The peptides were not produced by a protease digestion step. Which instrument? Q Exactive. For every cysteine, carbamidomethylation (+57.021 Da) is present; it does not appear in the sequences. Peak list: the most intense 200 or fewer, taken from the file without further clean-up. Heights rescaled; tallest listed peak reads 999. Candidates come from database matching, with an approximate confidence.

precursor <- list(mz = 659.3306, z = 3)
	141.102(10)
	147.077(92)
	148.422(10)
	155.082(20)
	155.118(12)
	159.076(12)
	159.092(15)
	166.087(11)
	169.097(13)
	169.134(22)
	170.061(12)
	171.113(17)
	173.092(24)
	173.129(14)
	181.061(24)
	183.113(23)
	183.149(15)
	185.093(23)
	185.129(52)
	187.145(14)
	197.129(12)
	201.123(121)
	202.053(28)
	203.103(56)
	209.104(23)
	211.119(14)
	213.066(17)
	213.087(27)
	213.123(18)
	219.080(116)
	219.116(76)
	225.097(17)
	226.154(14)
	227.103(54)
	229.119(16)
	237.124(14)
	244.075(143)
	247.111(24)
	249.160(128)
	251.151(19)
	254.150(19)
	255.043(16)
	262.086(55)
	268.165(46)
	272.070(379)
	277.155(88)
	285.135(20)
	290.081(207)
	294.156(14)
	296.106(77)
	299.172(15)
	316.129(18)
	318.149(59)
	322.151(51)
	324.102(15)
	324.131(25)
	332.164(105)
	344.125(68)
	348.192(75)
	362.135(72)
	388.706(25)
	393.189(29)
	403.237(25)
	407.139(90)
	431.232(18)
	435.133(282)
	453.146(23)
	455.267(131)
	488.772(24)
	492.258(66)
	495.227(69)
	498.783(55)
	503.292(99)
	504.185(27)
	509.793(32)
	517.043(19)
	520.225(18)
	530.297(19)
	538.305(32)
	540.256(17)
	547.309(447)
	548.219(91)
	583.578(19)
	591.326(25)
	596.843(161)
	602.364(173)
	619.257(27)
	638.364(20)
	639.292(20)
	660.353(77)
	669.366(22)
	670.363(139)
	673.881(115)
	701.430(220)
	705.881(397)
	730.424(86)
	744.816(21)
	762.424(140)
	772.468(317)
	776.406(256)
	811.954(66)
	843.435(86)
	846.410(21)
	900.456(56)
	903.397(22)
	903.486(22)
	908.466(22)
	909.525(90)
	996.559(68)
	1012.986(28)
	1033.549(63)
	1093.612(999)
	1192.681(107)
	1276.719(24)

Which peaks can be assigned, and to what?
503.292 (y5) | 602.364 (y6) | 701.430 (y7) | 772.468 (y8) | 909.525 (y9) | 455.267 (y9^2+) | 996.559 (y10) | 498.783 (y10^2+) | 1093.612 (y11) | 547.309 (y11^2+) | 1192.681 (y12) | 596.843 (y12^2+) | 670.363 (y13^2+) | 705.881 (y14^2+) | 762.424 (y15^2+) | 290.081 (b2) | 453.146 (b3) | 538.305 (y11-18^2+) | 638.364 (y13-64^2+) | 673.881 (y14-64^2+) | 730.424 (y15-64^2+) | 272.070 (b2-18) | 435.133 (b3-18) | 548.219 (b4-18) | 619.257 (b5-18) | 262.086 (a2) | 169.134 (internal VP-28) | 171.113 (internal AV) | 173.129 (internal TV-28) | 183.113 (internal TV-18) | 185.093 (internal PS) | 185.129 (internal LA) | 197.129 (internal VP) | 201.123 (internal TV) | 209.104 (internal HA) | 219.080 (internal AM[+15.9949]) | 219.116 (internal M[+15.9949]V-28) | 225.097 (internal SH) | 247.111 (internal M[+15.9949]V) | 249.160 (internal YL-28) | 277.155 (internal YL) | 296.106 (internal CY-28) | 318.149 (internal AM[+15.9949]V) | 322.151 (internal PSH) | 324.102 (internal CY) | 332.164 (internal LAM[+15.9949]) | 348.192 (internal YLA) | 393.189 (internal PSHA) | 431.232 (internal LAM[+15.9949]V) | 492.258 (internal PSHAV) | 495.227 (internal YLAM[+15.9949]) | 591.326 (internal PSHAVV)

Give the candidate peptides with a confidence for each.
ECYLAM[+15.9949]VPSHAVVARTVG (firm, 99%)

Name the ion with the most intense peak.
The peak at m/z 1093.612 is assigned to y11, which represents the last 11 residues (PSHAVVARTVG), charge 1+.